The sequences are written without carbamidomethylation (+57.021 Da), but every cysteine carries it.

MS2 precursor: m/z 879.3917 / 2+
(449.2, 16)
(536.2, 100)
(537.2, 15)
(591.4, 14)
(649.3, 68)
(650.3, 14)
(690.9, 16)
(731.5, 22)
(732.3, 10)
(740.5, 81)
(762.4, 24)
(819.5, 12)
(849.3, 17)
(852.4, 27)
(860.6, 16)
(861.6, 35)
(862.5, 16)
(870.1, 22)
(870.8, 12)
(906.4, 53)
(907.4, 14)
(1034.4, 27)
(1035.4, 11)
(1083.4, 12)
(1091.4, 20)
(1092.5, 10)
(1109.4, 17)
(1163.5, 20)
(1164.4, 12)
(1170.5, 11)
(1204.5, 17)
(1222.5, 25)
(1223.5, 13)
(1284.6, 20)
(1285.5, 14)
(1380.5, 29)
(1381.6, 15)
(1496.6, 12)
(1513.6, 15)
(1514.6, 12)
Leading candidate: FMVGCEQGSILSCNR
Conf.: 99%
Could also be: n/a
Formula: C71H116N22O24S3
Precursor error: -0.4 ppm
Intensity explained: 72%
Neutral mass: 1756.769 Da
Residues the ladder does not order: F1-M2, G4-C5, C13-R15
Peak assignments: 536.2 is y4; 740.5 is y13^2+; 649.3 is y5; 906.4 is y8; 1380.5 is y12; 852.4 is b7; 1034.4 is y9; 1222.5 is b11; 762.4 is y6; 1163.5 is y10; 1091.4 is b10-H2O; 1109.4 is b10; 849.3 is y7; 1204.5 is b11-H2O; 449.2 is y3; 690.9 is y12^2+; 1381.6 is y12 isotope; 537.2 is y4 isotope; 650.3 is y5 isotope; 907.4 is y8 isotope; 1223.5 is b11 isotope; 1164.4 is y10 isotope; 1035.4 is y9 isotope; 1092.5 is b10-H2O isotope

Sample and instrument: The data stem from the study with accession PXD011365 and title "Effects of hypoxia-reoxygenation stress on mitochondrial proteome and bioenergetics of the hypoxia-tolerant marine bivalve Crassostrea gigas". The sample was prepared from Magallana gigas. Sample details: material: gill mitochondria; extract: phosphoprotein-enriched mitochondrial proteins. Digestion enzyme: trypsin. Fragment m/z values are accurate only to about 0.5.